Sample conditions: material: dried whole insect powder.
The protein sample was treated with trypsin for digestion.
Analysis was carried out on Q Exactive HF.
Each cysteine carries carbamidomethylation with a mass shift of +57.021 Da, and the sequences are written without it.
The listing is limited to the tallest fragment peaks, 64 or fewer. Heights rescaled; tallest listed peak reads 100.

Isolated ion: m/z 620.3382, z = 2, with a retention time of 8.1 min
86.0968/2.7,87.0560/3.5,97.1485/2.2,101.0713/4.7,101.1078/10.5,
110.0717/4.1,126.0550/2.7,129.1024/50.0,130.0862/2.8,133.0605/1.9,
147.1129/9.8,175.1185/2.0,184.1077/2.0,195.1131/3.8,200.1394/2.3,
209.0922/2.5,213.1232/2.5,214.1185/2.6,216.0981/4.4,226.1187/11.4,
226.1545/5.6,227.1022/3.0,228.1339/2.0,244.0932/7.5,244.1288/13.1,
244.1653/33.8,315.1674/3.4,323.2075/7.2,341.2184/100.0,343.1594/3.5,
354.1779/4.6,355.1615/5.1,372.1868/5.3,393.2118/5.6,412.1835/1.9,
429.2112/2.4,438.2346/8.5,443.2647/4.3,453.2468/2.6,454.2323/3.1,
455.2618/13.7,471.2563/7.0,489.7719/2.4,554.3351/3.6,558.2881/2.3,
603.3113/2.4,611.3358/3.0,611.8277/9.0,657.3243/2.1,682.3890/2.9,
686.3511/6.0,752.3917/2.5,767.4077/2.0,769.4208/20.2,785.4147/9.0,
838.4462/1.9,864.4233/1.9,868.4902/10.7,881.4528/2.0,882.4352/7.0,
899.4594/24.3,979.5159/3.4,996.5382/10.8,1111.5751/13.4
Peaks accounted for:
147.1129  y1
244.1653  y2
341.2184  y3
455.2618  y4
554.3351  y5
682.3890  y6
769.4208  y7
868.4902  y8
1111.5751  y10
244.1288  b2
372.1868  b3
471.2563  b4
558.2881  b5
686.3511  b6
785.4147  b7
393.2118  b7(2+)
899.4594  b8
129.1024  y1-H2O
130.0862  y1-NH3
226.1545  y2-H2O
323.2075  y3-H2O
438.2346  y4-NH3
752.3917  y7-NH3
979.5159  y9-NH3
489.7719  y9-H2O(2+)
226.1187  b2-H2O
227.1022  b2-NH3
354.1779  b3-H2O
355.1615  b3-NH3
453.2468  b4-H2O
454.2323  b4-NH3
767.4077  b7-H2O
881.4528  b8-H2O
882.4352  b8-NH3
101.1078  a1
443.2647  a4
611.3358  precursor-H2O(2+)
611.8277  precursor-NH3(2+)
195.1131  int(PP)
200.1394  int(QV-CO)
214.1185  int(VN)
216.0981  int(SQ)
228.1339  int(QV)
244.0932  int(DQ)
315.1674  int(QVS)
343.1594  int(DQV)
429.2112  int(SQVN)
87.0560  N immonium
101.0713  Q immonium
Possible sequences:
#1 KDQVSQVNPPK | 0.99
Mods: none | Chemical formula: C53H90N16O18 | Calculated mass: 1238.6619 Da | Precursor mass error: -0.0 ppm | Cleavages seen: 10 of 10 | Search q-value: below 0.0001 | Protein: Myosin heavy chain isoform J (Mhc, A0A1B1NJB2) | Protein positions: 76-86 | Measured neutral mass: 1238.662 Da | Residues whose order the peaks leave open: none